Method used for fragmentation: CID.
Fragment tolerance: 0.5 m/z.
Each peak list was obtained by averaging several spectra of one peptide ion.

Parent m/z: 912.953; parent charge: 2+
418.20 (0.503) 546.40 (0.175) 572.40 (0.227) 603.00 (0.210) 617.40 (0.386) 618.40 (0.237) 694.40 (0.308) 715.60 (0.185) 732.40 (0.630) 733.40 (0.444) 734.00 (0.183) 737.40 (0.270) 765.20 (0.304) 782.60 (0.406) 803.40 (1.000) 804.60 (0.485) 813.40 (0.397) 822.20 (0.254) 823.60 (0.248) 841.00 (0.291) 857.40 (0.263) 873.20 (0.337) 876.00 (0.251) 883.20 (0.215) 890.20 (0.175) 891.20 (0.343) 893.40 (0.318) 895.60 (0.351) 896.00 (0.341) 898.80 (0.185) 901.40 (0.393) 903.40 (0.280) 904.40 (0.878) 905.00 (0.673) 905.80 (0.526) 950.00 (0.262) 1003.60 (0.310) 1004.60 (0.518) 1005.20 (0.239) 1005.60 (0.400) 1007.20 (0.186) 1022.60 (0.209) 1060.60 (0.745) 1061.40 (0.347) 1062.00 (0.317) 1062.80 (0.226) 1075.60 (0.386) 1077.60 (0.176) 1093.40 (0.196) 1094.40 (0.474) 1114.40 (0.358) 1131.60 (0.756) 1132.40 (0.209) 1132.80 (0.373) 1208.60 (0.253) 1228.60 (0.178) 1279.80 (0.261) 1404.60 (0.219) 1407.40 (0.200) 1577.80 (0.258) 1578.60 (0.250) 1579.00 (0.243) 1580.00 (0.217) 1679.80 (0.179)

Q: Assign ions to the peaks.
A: 418.20 [y4]; 546.40 [y5 +Q]; 617.40 [y6 +A]; 732.40 [y7 +D]; 803.40 [y8 +A]; 1003.60 [y10 +SL]; 1060.60 [y11 +G]; 1131.60 [y12 +A]; 1404.60 [y14 +C[Carbamidomethyl]I]; 694.40 [b5]; 765.20 [b6 +A]; 1022.60 [b9 +GSL]; 1093.40 [b10 +A]; 1208.60 [b11 +D]; 1577.80 [b15]; 737.40 [a6]; 804.60 [y8 iso1]; 1061.40 [y11 iso1]; 1132.40 [y12 iso1]

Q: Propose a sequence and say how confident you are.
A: IFC[Carbamidomethyl]C[Carbamidomethyl]IAGSLADAQAVTK
Reliability: 99%

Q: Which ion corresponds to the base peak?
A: The signal at m/z 803.40 corresponds to y8, namely the last 8 residues (ADAQAVTK), charge 1+.